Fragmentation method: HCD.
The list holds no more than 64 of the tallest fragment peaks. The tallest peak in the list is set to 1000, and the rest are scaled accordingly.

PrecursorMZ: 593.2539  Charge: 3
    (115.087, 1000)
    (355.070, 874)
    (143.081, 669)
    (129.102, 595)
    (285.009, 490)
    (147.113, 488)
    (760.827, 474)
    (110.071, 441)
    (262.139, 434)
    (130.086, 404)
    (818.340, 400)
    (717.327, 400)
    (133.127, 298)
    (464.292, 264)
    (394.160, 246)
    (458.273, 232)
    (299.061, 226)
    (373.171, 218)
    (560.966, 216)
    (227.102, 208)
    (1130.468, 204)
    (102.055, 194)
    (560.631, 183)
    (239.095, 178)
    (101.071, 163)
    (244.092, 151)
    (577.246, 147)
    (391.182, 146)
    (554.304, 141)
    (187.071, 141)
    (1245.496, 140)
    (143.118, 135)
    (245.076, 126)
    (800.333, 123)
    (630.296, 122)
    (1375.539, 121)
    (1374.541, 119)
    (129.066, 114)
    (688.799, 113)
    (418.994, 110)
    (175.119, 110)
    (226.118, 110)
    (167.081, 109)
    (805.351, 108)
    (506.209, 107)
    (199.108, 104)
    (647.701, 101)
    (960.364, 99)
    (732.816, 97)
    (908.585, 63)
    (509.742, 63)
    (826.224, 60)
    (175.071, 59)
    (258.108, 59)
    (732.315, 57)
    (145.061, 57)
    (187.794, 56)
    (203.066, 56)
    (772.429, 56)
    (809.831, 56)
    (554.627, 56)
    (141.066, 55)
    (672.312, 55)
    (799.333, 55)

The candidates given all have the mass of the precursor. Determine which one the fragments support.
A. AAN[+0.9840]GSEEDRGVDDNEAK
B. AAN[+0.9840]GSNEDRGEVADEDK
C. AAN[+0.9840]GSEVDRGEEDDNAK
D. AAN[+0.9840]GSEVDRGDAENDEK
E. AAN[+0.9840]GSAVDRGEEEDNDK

Select B (AAN[+0.9840]GSNEDRGEVADEDK).

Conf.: 0.99
Interpreted peaks: Imm-E 102.055 | a2 115.087 | y1-H2O 129.102 | y1-NH3 130.086 | b2 143.081 | y1 147.113 | internal AN[+0.9840]G 244.092 | b3 258.108 | y2 262.139 | y3-H2O 373.171 | y3 391.182 | y4 506.209 | y9 2+ 509.742 | y5 577.246 | y12 2+ 688.799 | y13 2+ 732.315 | y13 2+ isotope 732.816 | y14 2+ 760.827 | y7 805.351 | y15-NH3 2+ 809.831 | y15 2+ 818.340